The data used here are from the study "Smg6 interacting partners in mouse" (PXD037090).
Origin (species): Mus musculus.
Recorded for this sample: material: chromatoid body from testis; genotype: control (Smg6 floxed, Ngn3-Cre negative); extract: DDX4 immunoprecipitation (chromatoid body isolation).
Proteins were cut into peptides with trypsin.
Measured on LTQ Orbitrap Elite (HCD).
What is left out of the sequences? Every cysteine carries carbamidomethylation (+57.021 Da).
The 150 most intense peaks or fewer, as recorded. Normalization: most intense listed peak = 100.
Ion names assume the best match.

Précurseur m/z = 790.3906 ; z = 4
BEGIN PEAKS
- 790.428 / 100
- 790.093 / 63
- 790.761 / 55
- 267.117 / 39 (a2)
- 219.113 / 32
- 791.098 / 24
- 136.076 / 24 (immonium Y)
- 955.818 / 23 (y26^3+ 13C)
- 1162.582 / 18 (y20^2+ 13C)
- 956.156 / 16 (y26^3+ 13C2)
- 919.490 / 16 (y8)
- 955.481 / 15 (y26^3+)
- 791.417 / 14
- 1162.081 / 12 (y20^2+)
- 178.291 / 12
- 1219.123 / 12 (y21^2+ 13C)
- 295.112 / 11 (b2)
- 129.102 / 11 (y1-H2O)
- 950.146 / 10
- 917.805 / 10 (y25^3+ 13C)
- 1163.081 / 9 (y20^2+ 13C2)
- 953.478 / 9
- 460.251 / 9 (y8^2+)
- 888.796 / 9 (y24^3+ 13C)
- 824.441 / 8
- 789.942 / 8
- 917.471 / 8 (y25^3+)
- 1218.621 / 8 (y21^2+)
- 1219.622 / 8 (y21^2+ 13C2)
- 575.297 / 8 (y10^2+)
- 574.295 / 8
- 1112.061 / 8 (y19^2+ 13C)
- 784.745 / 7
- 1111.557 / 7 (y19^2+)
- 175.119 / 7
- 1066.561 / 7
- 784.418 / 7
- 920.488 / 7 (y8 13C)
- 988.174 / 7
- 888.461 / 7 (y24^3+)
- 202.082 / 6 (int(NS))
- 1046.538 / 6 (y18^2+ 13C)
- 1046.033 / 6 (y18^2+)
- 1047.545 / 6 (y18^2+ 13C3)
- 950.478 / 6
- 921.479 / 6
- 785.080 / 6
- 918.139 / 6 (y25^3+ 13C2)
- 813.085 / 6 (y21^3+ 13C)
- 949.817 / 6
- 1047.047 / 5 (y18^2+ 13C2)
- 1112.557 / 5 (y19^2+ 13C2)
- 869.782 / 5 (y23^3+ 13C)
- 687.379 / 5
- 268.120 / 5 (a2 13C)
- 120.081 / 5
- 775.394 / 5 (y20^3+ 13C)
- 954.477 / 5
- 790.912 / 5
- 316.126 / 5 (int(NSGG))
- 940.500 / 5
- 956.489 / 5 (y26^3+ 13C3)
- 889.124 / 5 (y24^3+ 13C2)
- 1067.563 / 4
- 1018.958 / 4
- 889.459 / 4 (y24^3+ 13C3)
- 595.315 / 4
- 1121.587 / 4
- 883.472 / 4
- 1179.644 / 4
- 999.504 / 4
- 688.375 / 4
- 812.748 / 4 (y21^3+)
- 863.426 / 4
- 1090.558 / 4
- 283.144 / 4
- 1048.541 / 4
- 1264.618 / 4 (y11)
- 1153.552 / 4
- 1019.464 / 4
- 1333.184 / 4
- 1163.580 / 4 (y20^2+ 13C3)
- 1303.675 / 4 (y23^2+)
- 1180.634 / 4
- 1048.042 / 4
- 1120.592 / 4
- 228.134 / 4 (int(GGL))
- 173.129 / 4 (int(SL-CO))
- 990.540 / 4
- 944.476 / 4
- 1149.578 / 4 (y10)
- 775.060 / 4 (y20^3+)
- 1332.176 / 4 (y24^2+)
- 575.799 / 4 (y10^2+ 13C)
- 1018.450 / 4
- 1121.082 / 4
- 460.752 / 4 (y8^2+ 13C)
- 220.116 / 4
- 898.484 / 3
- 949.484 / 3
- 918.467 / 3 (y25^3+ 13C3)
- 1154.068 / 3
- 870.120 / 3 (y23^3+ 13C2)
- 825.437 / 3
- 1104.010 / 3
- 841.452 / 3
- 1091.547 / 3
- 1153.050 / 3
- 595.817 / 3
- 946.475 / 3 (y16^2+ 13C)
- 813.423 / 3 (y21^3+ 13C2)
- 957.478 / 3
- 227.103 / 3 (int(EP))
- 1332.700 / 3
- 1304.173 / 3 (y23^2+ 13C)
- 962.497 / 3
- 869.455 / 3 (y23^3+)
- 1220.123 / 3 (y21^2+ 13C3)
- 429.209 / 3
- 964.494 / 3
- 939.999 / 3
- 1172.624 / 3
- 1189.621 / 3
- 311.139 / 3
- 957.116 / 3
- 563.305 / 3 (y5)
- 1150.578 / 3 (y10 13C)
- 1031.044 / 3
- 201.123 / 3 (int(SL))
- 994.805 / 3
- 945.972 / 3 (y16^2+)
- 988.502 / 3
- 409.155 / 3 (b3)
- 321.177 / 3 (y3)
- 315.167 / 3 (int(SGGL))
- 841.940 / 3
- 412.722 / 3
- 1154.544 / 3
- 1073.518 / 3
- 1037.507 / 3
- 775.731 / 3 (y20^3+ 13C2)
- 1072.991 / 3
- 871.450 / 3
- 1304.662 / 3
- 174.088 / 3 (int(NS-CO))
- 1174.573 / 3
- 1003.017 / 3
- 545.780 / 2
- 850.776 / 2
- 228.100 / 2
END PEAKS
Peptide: YMNSGGLLTMSLERDLLDTEPMKELSSK
Estimated confidence: near certain
Calculated mass: 3157.5345 Da; Intensity explained: 43%; Backbone bonds with an ion: 14 of 27; Protein match: Serine/threonine-protein kinase 31 (Stk31, Q99MW1); Protein's organism: Mus musculus
Looks chimeric with: KFDVNTSAVQVLIEHIGNLDR [z=3] - y1 175.119, y5 574.295, y6 687.379, y7 824.441, b8 863.426, y8 953.478, b9 962.497, y9 1066.561, b10 1090.558, y10 1179.644, b11 1189.621